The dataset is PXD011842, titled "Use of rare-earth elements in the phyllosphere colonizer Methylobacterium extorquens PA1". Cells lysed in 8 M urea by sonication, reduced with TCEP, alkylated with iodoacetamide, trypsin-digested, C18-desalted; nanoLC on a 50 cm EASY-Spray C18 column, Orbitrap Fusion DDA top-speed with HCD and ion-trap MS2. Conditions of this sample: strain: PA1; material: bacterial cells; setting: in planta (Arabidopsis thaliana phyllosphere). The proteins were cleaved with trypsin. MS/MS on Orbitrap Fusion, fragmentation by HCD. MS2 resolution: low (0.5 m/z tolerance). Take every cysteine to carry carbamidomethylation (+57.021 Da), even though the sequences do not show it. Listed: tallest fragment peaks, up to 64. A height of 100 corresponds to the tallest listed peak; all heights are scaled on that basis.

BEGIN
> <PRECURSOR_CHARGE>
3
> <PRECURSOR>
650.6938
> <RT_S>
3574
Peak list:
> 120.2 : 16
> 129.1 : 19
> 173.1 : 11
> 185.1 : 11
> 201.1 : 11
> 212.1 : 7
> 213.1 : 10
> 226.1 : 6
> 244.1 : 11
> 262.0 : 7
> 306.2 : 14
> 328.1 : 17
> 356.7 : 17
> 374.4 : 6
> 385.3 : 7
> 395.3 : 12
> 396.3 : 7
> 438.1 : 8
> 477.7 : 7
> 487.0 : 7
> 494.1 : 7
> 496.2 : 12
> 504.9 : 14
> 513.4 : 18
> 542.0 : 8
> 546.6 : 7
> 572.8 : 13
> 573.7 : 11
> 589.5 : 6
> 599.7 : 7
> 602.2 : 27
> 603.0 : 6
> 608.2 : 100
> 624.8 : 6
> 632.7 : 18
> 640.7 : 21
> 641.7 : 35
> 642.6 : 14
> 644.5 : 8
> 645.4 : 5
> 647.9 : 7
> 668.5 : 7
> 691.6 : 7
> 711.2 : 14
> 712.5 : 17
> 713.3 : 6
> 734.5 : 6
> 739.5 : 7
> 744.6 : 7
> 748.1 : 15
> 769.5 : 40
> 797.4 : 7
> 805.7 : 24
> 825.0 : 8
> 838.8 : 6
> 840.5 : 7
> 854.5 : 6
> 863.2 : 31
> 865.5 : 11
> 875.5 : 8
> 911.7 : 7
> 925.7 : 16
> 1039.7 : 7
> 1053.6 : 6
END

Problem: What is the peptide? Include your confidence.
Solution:
#1 GAPDDLTKLNGVGPQLVQK: 99%

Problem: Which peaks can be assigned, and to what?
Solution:
129.1 b2
226.1 b3
356.7 y6++
374.4 y3
385.3 y7++
438.1 b5-H2O
513.4 b10++
542.0 b11++
608.2 y17+++
640.7 y12++
668.5 b14++
691.6 y13++
712.5 y6
748.1 y14++
769.5 y7
805.7 y15++
838.8 b17++
863.2 y16++
925.7 y9
1039.7 y10

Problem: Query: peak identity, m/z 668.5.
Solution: Ion b14++ is the peak at m/z 668.5: the first 14 residues (GAPDDLTKLNGVGP), charge 2+.

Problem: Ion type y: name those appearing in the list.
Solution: y3, y6, y7, y9, y10, y12, y13, y14, y15, y16 and y17.

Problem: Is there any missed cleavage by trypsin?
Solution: 1, after K8.